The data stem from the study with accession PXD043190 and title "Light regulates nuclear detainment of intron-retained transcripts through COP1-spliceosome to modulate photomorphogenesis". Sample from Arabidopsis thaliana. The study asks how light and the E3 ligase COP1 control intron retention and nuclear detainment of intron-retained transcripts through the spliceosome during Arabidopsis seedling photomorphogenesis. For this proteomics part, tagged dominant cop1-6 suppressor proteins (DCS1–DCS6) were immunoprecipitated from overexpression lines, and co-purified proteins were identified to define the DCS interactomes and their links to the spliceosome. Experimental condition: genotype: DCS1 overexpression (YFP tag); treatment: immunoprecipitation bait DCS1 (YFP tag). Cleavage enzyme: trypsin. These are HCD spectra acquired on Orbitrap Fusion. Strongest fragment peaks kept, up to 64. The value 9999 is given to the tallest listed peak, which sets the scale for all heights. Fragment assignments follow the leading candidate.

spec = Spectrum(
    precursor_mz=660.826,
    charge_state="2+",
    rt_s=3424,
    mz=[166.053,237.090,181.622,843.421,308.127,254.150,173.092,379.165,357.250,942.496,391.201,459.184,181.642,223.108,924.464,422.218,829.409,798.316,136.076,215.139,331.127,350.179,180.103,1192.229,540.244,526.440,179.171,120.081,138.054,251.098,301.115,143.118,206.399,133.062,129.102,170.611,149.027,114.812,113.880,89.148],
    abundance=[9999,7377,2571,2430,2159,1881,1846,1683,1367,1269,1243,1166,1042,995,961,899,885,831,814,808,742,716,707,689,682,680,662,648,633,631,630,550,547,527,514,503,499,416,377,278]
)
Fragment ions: 166.053 (y1 +M[+15.9949]), 237.090 (y2 +A), 308.127 (y3 +A), 379.165 (y4 +A), 215.139 (b2 +LT), 843.421 (b9), 942.496 (b10 +V), 173.092 (y2-CH4SO), 254.150 (b3-H2O), 301.115 (int GDQ), 331.127 (int TGGD)
Plausible peptides:
#1 LTGITGGDQVAAAM[+15.9949]	0.90
Mods: oxidation on M14
Chemical formula: C54H93N15O21S
Explained intensity: 57%
Bonds covered: 6 of 13
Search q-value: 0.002
From protein: Sedoheptulose-1,7-bisphosphatase, chloroplastic (At3g55800, P46283)
Protein's organism: Arabidopsis thaliana
Precursor neutral mass: 1319.637 Da
Specificity: one end was not made by the enzyme